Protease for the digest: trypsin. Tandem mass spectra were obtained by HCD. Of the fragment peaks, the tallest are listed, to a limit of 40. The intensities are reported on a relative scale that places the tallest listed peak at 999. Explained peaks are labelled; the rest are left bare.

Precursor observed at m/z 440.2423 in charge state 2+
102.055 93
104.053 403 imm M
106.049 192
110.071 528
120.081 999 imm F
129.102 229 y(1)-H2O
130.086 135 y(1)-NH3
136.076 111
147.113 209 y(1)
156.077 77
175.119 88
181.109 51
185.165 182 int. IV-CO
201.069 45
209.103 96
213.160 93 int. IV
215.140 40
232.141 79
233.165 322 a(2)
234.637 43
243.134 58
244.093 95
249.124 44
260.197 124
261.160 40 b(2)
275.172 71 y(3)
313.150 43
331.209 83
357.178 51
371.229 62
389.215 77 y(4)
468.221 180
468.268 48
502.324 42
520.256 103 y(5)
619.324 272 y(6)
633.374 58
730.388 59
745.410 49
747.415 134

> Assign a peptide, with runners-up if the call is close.
1. FIVMNGAK (confidence 0.99)